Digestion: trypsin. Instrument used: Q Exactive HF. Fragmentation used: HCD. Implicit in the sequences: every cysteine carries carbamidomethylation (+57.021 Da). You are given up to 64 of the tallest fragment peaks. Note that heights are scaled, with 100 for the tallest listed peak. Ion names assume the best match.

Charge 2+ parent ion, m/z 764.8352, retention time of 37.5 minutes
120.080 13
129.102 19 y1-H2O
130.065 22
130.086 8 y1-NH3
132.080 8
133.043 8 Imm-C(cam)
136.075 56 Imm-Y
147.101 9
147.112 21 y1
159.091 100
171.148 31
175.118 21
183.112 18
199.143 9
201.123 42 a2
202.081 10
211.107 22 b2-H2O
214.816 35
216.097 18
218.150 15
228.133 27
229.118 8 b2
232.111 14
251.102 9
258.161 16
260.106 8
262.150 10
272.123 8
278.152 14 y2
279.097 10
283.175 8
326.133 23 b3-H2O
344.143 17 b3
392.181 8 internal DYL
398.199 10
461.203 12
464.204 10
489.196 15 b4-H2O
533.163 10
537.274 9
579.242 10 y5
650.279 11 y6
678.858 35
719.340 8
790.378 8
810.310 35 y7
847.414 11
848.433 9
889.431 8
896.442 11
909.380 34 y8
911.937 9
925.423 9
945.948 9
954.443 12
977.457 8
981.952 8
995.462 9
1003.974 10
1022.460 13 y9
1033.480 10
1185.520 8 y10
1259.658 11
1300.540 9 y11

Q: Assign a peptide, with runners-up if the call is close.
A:
1. EVDYLVCADADMK (0.99)

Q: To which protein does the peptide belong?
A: Histo-blood group ABO system transferase (Abo, P38649), residues 182 to 194.

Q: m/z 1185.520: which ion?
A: m/z 1185.520 corresponds to y10, i.e. the last 10 residues (YLVCADADMK), charge 1+.

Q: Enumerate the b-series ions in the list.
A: b2 and b3.